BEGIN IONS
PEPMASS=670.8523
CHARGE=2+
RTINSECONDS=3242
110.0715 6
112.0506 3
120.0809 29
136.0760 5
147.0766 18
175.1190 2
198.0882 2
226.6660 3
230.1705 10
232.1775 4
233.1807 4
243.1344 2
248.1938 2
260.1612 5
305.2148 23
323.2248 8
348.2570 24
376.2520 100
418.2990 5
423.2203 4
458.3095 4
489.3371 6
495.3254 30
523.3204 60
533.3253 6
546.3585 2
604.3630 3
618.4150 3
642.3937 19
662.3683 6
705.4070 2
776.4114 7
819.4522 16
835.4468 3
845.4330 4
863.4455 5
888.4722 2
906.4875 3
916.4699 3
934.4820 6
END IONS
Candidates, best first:
  [TMTpro]-LDENSAFLQ (very high, 99%)
Mods: a TMTpro tag on the N-terminus
Elemental formula: C53[13C]7H94N12[15N]2O20
Calculated mass: 1339.6944 Da
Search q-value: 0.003
Precursor neutral mass: 1339.690 Da
Peptide ends: one end was not made by the enzyme
Order taken from the database: none
Assigned peaks:
- immonium F, 120.0809
- y1, 147.0766
- y2-NH3, 243.1344
- y2, 260.1612
- whole tag, 305.2148
- b1, 418.2990
- b2, 533.3253
- b3, 662.3683
- b4, 776.4114
- a5, 835.4468
- b5-H2O, 845.4330
- b5, 863.4455
- a6, 906.4875
- b6-H2O, 916.4699
- b6, 934.4820

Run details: The sample under study is from Homo sapiens. Sample details: strain: LNCaP; material: nuclear lysate. Digestion protease: trypsin. The spectra come from Orbitrap Exploris 480, and fragmentation was by HCD.